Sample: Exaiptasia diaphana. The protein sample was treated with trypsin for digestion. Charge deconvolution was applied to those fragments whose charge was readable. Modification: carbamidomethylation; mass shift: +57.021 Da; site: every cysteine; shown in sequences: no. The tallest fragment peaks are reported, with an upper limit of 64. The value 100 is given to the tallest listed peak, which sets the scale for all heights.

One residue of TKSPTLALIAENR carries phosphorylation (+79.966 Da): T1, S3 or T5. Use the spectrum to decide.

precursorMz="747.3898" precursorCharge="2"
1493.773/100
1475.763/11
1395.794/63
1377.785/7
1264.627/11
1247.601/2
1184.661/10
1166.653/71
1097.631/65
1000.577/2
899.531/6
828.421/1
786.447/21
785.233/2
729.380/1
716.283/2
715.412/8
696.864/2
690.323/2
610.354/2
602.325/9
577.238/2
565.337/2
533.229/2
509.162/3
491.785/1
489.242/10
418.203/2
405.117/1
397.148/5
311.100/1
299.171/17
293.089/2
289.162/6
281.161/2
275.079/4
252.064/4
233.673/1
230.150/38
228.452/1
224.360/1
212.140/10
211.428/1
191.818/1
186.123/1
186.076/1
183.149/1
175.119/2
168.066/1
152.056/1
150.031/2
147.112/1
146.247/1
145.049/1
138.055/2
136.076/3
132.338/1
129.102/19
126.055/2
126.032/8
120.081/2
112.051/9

b2+ at 230.150, y12++ at 696.864 and y11+ at 1264.627 can be explained by S3 but not by T1. Ion evidence (b3+ at 397.148, y9+ at 1000.577 and y10+ at 1097.631) fits S3, not T5. So it is S3: TKS(+79.97)PTLALIAENR.

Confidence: very high
Annotated peaks: y1+ = 175.119 | b2-H2O+ = 212.140 | b2+ = 230.150 | y2+ = 289.162 | b3-H3PO4+ = 299.171 | b3+ = 397.148 | y3+ = 418.203 | y4+ = 489.242 | y9-H2O++ = 491.785 | b5-H2O+ = 577.238 | y5+ = 602.325 | b6-H3PO4+ = 610.354 | b6-H2O+ = 690.323 | y12++ = 696.864 | y6+ = 715.412 | y7+ = 786.447 | y8+ = 899.531 | y9+ = 1000.577 | y10+ = 1097.631 | y11-H3PO4+ = 1166.653 | y11-NH3+ = 1247.601 | y11+ = 1264.627 | prec+ = 1493.773